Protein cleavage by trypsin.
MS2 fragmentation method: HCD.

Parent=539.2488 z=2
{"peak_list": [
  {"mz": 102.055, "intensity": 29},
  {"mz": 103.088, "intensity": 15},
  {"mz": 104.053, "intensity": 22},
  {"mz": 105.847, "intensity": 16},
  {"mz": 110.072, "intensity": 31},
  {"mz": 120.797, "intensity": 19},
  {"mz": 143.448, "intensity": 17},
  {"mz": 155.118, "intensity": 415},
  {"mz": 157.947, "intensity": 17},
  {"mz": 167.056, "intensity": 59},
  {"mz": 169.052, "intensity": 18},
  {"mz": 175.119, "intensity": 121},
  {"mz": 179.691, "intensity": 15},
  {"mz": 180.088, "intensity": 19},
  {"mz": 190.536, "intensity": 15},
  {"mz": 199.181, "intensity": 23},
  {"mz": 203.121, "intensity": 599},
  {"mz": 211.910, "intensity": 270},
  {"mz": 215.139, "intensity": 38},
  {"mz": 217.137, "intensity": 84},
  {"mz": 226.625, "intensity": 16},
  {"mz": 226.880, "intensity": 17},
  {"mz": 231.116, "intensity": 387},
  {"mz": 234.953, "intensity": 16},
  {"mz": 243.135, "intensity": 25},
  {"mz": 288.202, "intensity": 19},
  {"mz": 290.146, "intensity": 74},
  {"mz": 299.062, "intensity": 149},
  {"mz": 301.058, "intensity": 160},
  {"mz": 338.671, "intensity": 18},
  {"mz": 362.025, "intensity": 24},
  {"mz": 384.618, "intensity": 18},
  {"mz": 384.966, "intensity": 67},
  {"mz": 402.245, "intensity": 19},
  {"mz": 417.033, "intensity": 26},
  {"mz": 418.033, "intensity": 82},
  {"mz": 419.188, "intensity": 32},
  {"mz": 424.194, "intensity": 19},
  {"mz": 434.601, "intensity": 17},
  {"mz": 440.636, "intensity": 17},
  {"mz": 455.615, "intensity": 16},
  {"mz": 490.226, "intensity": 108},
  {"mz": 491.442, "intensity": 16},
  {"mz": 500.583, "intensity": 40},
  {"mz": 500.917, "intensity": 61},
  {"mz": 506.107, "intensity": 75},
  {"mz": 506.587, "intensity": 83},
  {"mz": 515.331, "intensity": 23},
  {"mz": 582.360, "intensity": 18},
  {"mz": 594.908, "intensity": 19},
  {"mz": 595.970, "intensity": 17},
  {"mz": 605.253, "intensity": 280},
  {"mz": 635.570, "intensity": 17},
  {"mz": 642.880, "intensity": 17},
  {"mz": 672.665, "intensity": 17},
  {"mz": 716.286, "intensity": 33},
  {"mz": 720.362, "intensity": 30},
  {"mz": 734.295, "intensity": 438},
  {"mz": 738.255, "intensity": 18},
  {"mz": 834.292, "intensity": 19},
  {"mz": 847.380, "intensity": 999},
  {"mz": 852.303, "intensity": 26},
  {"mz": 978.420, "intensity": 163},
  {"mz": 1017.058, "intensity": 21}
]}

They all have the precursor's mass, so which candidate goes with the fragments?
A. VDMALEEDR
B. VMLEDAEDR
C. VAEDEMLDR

It's B: VMLEDAEDR. The matched b and y ions number 4 for A, 10 for B and 3 for C.

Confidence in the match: near certain
Assignments: 102.055: immonium E, 104.053: immonium M, 175.119: y1, 203.121: a2, 215.139: internal LE-CO, 231.116: b2, 243.135: internal LE, 290.146: y2, 419.188: y3, 424.194: y7++, 490.226: y4, 605.253: y5, 716.286: y6-H2O, 734.295: y6, 847.380: y7, 978.420: y8